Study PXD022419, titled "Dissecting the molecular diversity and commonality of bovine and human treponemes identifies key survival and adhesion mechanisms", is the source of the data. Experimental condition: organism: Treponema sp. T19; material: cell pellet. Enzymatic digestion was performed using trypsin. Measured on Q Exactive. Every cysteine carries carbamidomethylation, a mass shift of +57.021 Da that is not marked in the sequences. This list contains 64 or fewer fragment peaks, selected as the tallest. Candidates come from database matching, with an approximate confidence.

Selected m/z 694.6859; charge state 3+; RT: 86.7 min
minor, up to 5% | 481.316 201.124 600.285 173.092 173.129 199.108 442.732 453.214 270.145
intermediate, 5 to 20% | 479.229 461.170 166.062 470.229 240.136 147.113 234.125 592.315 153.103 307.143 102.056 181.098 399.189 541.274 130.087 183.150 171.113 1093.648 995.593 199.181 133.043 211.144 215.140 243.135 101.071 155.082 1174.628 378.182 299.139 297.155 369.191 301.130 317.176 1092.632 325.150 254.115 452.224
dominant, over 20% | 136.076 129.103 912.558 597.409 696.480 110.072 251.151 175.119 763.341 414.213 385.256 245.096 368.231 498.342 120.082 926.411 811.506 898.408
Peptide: IHYYEGYPM(+15.99)TDVVLPIR
Confidence: confident, 99%
PTMs: oxidation on M9 | Matched intensity: 60% | Bonds covered: 11 of 16 | From protein: Purine nucleoside phosphorylase (HMPREF9195_00409, A0AA87TFM3) | Protein positions: 82-98 | Neutral mass: 2081.036 Da | Order not fixed by the main ion series: I1-H2, Y4-G6, P8-M9, P15-I16
Peaks accounted for: y1 175.119; y3 385.256; y4 498.342; y5 597.409; y6 696.480; y7 811.506; y8 912.558; b2 251.151; b3 414.213; b6 763.341; b7 926.411; y3-NH3 368.231; y4-NH3 481.316; y9-CH4SO 995.593; a7 898.408; internal LP-CO 183.150; internal LP 211.144; internal PM(+15.99) 245.096; internal HY 301.130; internal PM(+15.99)TD 461.170; imm E 102.056; imm H 110.072; imm Y 136.076